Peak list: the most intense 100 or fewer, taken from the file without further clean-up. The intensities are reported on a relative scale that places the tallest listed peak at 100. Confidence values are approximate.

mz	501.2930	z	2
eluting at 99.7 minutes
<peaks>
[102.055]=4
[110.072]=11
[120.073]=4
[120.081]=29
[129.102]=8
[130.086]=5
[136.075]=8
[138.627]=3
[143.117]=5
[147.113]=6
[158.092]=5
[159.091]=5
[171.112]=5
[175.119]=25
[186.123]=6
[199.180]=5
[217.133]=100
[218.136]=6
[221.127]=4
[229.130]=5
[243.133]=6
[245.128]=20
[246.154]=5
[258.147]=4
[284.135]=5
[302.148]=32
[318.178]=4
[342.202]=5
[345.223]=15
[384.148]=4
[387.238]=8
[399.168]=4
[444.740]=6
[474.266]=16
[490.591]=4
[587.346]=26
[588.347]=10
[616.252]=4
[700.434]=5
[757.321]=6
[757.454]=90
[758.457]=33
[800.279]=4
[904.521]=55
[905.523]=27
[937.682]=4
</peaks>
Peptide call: PFGLLEVAR
Est. probability: 50%
Other candidates: PFGILEVAR [50%]
The I/L forms fit the peaks equally well.
Observed mass: 1000.571 Da
Ion assignments (first sequence): 175.119 is y1, 246.154 is y2, 345.223 is y3, 474.266 is y4, 587.346 is y5, 700.434 is y6, 757.454 is y7, 904.521 is y8, 245.128 is b2, 302.148 is b3, 158.092 is y1-NH3, 229.130 is y2-NH3, 342.202 is y6-NH3^2, 284.135 is b3-H2O, 217.133 is a2, 143.117 is int. GL-CO, 171.112 is int. GL, 243.133 is int. LE, 318.178 is int. FGL, 102.055 is Imm-E, 120.081 is Imm-F, 218.136 is a2+i, 588.347 is y5+i, 758.457 is y7+i, 905.523 is y8+i

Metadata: The sample was sourced from Saccharomycopsis capsularis. Cells scraped from sporulation plates; PreOmics iST lysis, reduction, alkylation, LysC/trypsin digestion, with or without iST fractionation; C18 nanoLC (60 or 180 min) on Q Exactive, data-dependent top-12 HCD. Conditions of this sample: strain: CBS 5064; material: cells; treatment: sporulation conditions; medium: YM agar; time: 24 days at 25 °C. Proteins were proteolysed with trypsin. Fragmentation: HCD; instrument: Q Exactive.